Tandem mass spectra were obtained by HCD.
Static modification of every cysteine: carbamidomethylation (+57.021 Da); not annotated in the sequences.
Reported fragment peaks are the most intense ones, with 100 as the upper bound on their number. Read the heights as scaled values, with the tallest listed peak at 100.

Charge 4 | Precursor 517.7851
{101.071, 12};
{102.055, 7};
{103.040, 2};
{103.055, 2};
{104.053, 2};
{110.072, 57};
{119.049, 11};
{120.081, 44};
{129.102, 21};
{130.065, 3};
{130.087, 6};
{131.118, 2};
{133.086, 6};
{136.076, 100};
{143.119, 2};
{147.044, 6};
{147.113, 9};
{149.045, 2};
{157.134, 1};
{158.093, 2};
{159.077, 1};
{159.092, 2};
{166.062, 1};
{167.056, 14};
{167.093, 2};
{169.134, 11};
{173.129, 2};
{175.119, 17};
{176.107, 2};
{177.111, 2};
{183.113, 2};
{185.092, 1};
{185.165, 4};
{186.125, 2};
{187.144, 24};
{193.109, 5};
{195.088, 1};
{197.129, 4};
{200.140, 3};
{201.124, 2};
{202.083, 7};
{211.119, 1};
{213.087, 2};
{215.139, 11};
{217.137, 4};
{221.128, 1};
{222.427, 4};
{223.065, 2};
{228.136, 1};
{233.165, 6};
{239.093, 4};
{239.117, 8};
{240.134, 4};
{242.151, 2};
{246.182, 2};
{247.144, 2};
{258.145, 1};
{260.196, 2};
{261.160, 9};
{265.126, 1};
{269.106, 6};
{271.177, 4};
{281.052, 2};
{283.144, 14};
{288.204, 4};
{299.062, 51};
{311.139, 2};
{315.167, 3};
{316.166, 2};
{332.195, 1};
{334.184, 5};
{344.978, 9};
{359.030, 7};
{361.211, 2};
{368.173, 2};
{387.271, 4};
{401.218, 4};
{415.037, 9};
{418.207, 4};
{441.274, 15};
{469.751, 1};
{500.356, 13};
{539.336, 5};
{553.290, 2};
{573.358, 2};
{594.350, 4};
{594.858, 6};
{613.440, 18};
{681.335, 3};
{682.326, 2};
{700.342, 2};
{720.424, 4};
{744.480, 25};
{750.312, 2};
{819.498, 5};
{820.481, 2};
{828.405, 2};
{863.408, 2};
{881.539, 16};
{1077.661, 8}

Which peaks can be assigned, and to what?
175.12	y1
288.20	y2
387.27	y3
500.36	y4
613.44	y5
744.48	y6
881.54	y7
441.27	y7^2
1077.66	y9
539.34	y9^2
311.14	b2
863.41	b7
158.09	y1-NH3
271.18	y2-NH3
283.14	a2
169.13	int. PV-CO
197.13	int. PV
200.14	int. NL-CO
202.08	int. SN
228.14	int. NL
242.15	int. LQ
269.11	int. HM
315.17	int. SNL
368.17	int. VHM
101.07	imm(Q)
104.05	imm(M)
110.07	imm(H)
120.08	imm(F)
136.08	imm(Y)

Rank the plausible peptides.
YFTHSNLQPVHMILVLR (confidence 0.99)